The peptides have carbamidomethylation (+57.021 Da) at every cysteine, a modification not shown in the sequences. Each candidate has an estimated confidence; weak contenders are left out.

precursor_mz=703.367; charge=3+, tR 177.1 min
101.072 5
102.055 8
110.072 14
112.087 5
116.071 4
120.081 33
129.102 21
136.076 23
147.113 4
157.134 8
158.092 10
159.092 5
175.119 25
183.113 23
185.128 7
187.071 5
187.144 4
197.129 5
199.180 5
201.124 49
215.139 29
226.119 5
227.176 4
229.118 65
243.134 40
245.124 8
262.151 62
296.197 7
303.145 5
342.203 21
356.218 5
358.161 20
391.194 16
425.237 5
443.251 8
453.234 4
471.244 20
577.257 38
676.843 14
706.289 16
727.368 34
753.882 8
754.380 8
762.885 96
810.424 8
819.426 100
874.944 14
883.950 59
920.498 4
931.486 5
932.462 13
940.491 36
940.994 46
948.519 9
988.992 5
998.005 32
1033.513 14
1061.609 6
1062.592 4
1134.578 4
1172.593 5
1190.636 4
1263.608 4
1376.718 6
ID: LDLEIATYRTLLEGEESR 99%
Elemental formula: C91H150N24O33 | Calculated monoisotopic mass: 2107.0797 Da | Backbone bonds with an ion: 13 of 17 | From protein: Keratin, type II cytoskeletal 1 (KRT1, P04264) | Location: 475-492 | Organism: Homo sapiens | Measured neutral mass: 2107.079 Da | Order not fixed by the main ion series: Y8-R9, L11-E13, G14-E15
Annotation:
* 819.426 = y14++
* 762.885 = y13++
* 229.118 = b2
* 262.151 = y2
* 883.950 = y15++
* 201.124 = a2
* 940.994 = y16++ 13C
* 243.134 = internal LE
* 577.257 = y5
* 940.491 = y16++
* 727.368 = y12++
* 998.005 = y17++
* 215.139 = internal TL
* 175.119 = y1
* 136.076 = Y immonium
* 342.203 = b3
* 471.244 = b4
* 358.161 = internal DLE
* 391.194 = y3
* 676.843 = y11++
* 1033.513 = y9
* 874.944 = y15-H2O++
* 932.462 = y8
* 158.092 = y1-NH3
* 157.134 = internal IA-CO
* 245.124 = y2-NH3
* 810.424 = y14-H2O++
* 754.380 = y13-NH3++
* 443.251 = a4
* 102.055 = E immonium
* 753.882 = y13-H2O++
* 185.128 = internal IA
* 197.129 = internal TL-H2O
* 199.180 = internal LL-CO
* 931.486 = y16-H2O++
* 356.218 = internal LEI
* 1172.593 = y10-NH3
* 112.087 = R-NH3 immonium
* 187.071 = internal EG
* 988.992 = y17-H2O++
* 187.144 = internal TL-CO
* 227.176 = internal LL
* 453.234 = b4-H2O

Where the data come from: The origin of the sample is Homo sapiens. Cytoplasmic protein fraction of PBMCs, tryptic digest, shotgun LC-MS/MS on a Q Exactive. Sample details: material: peripheral blood mononuclear cells; treatment: inflammatory stimulation plus dexamethasone; extract: cytoplasmic proteins. Ion dissociation was performed by HCD.